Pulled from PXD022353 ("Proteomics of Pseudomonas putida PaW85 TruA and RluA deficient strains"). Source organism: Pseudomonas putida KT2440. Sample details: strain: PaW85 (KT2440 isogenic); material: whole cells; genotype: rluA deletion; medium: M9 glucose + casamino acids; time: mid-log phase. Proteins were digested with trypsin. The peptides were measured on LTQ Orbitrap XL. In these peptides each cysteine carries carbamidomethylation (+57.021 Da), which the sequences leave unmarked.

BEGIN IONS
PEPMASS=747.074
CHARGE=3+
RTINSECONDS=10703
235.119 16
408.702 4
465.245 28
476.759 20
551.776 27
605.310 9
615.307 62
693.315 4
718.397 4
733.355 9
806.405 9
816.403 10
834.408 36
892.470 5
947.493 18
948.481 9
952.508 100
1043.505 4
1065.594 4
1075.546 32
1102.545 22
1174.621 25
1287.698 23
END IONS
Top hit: RGDYLGATIQVIPHITDEIK
Match probability: 90%
Calculated monoisotopic mass: 2238.2008 Da | Bond coverage: 8 of 19 | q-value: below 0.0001 | Source protein: CTP synthase (pyrG, Q88MG1) | Organism: Pseudomonas putida
Peak annotations: 235.119 = PH internal, 408.702 = b(8)-H2O++, 465.245 = b(9)-H2O++, 476.759 = y(8)++, 605.310 = b(5), 693.315 = PHITDE internal, 718.397 = y(6), 733.355 = b(7), 816.403 = b(8)-H2O, 834.408 = b(8), 947.493 = b(9), 952.508 = y(8), 1065.594 = y(9), 1075.546 = b(10), 1174.621 = b(11), 1287.698 = b(12)